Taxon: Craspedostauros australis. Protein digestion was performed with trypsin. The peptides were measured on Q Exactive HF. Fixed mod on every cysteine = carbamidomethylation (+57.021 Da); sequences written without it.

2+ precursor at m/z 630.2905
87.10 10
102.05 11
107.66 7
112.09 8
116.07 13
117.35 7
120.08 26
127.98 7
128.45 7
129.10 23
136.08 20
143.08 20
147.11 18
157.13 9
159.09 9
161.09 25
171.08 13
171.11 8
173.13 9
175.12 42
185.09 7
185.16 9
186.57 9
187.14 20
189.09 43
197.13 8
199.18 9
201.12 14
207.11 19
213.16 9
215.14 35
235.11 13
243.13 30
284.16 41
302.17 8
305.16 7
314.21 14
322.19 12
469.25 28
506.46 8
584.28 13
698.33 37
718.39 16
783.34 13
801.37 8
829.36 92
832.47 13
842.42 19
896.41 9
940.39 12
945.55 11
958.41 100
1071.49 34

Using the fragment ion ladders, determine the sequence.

With a charge of 2+, the precursor at m/z 630.2905 amounts to 1258.566 Da as a neutral molecule.

Start at 19.018 (water plus a proton) and follow the y series from the C-terminus:
y1 175.12: +156.10 = R
y2 322.19: +147.07 = F
y3 469.25: +147.06 = F
y4 584.28: +115.03 = D
y5 698.33: +114.05 = N
y6 829.36: +131.03 = M
y7 958.41: +129.05 = E
y8 1071.49: +113.08 = L/I
The whole peptide (MH+) lies 188.08 above the last y ion, matching a mass that would fit S + T

b series | from N-terminus | start H+ (1.007):
b2 189.09: +188.08 = a mass that would fit S + T
b3 302.17: +113.08 = L/I

The steps fix [188.08 Da]LEMNDFFR, where a mass stands for residues that they leave open. L is written for L/I.

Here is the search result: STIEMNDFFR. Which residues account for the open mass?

The gap of 188.08 is ST, calculated 188.080.
Whole peptide: calculated 1258.565 Da, measured 1258.566.

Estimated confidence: high, 99%
Matched peaks: 102.05: imm(E), 112.09: imm(R-NH3), 120.08: imm(F), 161.09: a2, 171.08: b2-H2O, 175.12: y1, 187.14: int(TI-CO), 189.09: b2, 197.13: int(TI-H2O), 215.14: int(TI), 243.13: int(IE), 284.16: b3-H2O, 302.17: b3, 305.16: y2-NH3, 322.19: y2, 469.25: y3, 584.28: y4, 698.33: y5, 829.36: y6, 940.39: y7-H2O, 958.41: y7, 1071.49: y8